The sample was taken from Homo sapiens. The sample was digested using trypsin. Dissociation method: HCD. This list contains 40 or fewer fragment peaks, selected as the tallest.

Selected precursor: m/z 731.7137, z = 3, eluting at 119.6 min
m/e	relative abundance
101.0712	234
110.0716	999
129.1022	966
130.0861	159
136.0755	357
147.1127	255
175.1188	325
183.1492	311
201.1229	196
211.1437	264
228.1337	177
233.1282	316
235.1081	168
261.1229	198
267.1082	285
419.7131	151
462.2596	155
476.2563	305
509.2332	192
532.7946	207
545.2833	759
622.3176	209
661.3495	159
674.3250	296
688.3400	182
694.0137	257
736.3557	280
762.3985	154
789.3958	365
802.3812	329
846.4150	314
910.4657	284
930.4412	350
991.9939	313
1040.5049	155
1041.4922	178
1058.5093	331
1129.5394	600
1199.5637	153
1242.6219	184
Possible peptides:
  LPYKNPTHLAQQQEPWSR | high
Monoisotopic mass: 2192.1127 Da
Mass error: +3.0 ppm
Share of listed intensity explained: 65%
Protein: Cilia- and flagella-associated protein 276 (CFAP276, Q5T5A4)
Residues: 29-46
Observed mass: 2192.119 Da
Residues the ladder does not order: P6-H8, P15-S17
Identified fragments: 175.1188 y1 +R, 545.2833 y4 +PWS, 674.3250 y5 +E, 802.3812 y6 +Q, 930.4412 y7 +Q, 1058.5093 y8 +Q, 1129.5394 y9 +A, 1242.6219 y10 +L, 789.3958 y13^2 +PTH, 846.4150 y14^2 +N, 910.4657 y15^2 +K, 991.9939 y16^2 +Y, 694.0137 y17^3 +P, 211.1437 b2 +LP, 476.2563 b8^2, 532.7946 b9^2 +L, 183.1492 a2, 233.1282 int. PY-CO, 261.1229 int. PY, 101.0712 immonium Q, 110.0716 immonium H, 136.0755 immonium Y